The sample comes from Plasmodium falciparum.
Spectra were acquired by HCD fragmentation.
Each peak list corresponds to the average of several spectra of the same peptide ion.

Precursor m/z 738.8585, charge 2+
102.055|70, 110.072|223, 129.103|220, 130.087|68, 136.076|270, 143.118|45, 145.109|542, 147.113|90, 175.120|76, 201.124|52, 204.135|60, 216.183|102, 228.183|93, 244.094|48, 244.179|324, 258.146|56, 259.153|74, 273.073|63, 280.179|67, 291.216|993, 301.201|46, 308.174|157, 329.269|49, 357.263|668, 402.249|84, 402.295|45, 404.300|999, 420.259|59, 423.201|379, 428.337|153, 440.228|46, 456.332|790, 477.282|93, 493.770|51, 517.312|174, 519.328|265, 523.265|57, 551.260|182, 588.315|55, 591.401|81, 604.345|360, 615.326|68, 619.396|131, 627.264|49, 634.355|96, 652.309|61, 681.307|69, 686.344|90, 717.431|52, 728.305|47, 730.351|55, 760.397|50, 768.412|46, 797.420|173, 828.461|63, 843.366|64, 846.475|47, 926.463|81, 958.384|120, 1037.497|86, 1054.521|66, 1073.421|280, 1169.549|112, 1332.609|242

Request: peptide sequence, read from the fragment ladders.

Since the precursor at m/z 738.8585 has charge 2+, its neutral mass is 1475.702 Da.

y ions in order from the C-terminus, measured from water plus a proton (19.018):
y1 291.216: +272.198 = K(+144.10)
y2 404.300: +113.084 = L/I
y3 519.328: +115.028 = D
y4 634.355: +115.027 = D
y5 797.420: +163.065 = Y
y6 926.463: +129.043 = E
y7 1054.521: +128.058 = Q
y8 1169.549: +115.028 = D
The gap from the last y ion to the whole peptide (MH+) is 307.16, which corresponds to Y with the terminal +144.10

b series from the N-terminal end, starting value H+ (1.007):
b1 308.174: +307.167 = Y with the terminal +144.10
b2 423.201: +115.027 = D
b3 551.260: +128.059 = Q
b5 843.366: +292.106 = a gap (could be E + Y, in either order)
b7 1073.421: +230.055 = maybe D + D
Final b -> MH+ less water: 385.28 = a gap (could be K(+144.10) + L/I, in either order)

This spectrum was matched to (+144.10)-YDQEYDDIK(+144.10), which has a computed mass of 1475.702 Da. The ladders do not distinguish L from I.

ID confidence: near certain, 99%
Matched peaks:
291.216 y1
404.300 y2
519.328 y3
634.355 y4
797.420 y5
926.463 y6
1054.521 y7
1169.549 y8
308.174 b1
423.201 b2
551.260 b3
843.366 b5
1073.421 b7
1037.497 y7-NH3
280.179 a1
523.265 a3
730.351 parent-NH3++
244.094 DQ internal
102.055 imm(E)
136.076 imm(Y)
145.109 whole tag